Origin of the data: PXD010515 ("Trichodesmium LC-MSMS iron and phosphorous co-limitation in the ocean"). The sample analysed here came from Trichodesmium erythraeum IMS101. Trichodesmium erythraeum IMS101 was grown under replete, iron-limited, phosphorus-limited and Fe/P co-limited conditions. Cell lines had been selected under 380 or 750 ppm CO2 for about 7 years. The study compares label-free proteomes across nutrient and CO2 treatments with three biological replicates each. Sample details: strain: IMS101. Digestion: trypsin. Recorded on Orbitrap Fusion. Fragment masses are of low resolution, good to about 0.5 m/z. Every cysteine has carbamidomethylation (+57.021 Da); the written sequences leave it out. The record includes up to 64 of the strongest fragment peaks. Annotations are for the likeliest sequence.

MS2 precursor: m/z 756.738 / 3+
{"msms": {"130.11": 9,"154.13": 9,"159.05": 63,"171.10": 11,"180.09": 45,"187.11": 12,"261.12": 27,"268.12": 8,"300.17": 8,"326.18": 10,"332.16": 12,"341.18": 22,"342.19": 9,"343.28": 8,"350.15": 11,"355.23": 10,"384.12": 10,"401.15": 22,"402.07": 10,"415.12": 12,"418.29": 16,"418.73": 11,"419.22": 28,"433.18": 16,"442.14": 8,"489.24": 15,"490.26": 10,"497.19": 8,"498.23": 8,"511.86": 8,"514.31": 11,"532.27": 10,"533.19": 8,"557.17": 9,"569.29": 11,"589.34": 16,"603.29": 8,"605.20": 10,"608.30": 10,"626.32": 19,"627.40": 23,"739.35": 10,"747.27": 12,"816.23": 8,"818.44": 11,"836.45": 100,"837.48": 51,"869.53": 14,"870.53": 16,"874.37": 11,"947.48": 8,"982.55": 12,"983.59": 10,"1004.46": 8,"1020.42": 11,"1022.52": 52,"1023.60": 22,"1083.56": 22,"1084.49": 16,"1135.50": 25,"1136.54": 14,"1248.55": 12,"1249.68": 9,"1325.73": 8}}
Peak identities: {"y4": 418.29, "y5": 489.24, "y6": 626.32, "y7": 739.35, "y8": 836.45, "y8++": 418.73, "y9": 1022.52, "y9++": 511.86, "y10": 1135.50, "y11": 1248.55, "b2": 261.12, "b3": 332.16, "b4": 433.18, "b6": 747.27, "b8": 1020.42, "b16++": 982.55, "y4-NH3": 401.15, "y6-H2O": 608.30, "y8-H2O": 818.44, "b4-H2O": 415.12, "b7-H2O": 816.23, "imm W": 159.05, "y8 M+1": 837.48, "y9 M+1": 1023.60, "y10 M+1": 1136.54, "y11 M+1": 1249.68}
Proposed peptide: LM[+15.9949]ATWQSWLLWPIHALGTK
Certainty: almost certain
Molecular formula: C109H162N26O25S
Theoretical neutral mass: 2267.1925 Da
Bond coverage: 13 of 18
Residues the ladder does not order: L1-M2, W5-Q6, S7-W8, G17-K19